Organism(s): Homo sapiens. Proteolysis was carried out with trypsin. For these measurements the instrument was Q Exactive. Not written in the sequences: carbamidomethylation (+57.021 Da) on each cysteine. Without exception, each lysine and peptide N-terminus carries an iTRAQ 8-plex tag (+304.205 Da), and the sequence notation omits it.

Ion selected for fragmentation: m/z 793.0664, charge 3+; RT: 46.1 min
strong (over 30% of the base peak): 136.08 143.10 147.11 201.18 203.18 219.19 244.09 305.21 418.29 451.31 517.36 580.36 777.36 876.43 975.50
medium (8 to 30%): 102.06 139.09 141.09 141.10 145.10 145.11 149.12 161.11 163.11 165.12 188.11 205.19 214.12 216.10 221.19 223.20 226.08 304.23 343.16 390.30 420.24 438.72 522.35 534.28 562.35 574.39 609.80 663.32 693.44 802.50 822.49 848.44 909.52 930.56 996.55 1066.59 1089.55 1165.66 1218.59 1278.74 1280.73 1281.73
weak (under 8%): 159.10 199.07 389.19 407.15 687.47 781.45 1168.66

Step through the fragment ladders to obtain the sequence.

The precursor's neutral mass is 2376.177 Da, given m/z 793.0664 and charge 3+.

The y ladder begins at 19.018 (water plus a proton) and is read from the C-terminus:
y1 451.31: +432.29 = K(+304.21)
y2 580.36: +129.05 = E
y3 693.44: +113.08 = L/I
y4 822.49: +129.05 = E
y5 909.52: +87.03 = S
y6 996.55: +87.03 = S
How far from the last y ion to MH+? 1380.63 = a stretch that the mass alone does not identify

The b series is read from the N-terminus and starts from a proton (1.007):
b1 420.24: +419.23 = D with the terminal +304.21
b2 534.28: +114.04 = N
b3 663.32: +129.04 = E
b4 777.36: +114.04 = N
b5 876.43: +99.07 = V
b6 975.50: +99.07 = V
b7 1089.55: +114.05 = N
b8 1218.59: +129.04 = E

b 1218.59 plus y 996.55 differs from the neutral mass plus two protons by 163.05 = Y

The matched peptide is DNENVVNEYSSELEK, calculated mass 2376.191 Da. The masses do not tell L from I, so that choice is not read from the ladders.

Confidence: firm, 99%
Ions assigned: 102.06 Imm-E, 136.08 Imm-Y, 305.21 cleaved tag, 407.15 int NEY, 420.24 b1, 451.31 y1, 534.28 b2, 562.35 y2-H2O, 580.36 y2, 663.32 b3, 693.44 y3, 777.36 b4, 822.49 y4, 848.44 a5, 876.43 b5, 909.52 y5, 975.50 b6, 996.55 y6, 1089.55 b7, 1218.59 b8
Likely co-fragmented peptide: IVGLDQMAK, 2+, precursor 791.97. Ions: 517.36 b2, 522.35 y2, 574.39 b3, 687.47 b4, 781.45 y4, 802.50 b5, 930.56 b6, 1066.59 y7, 1165.66 y8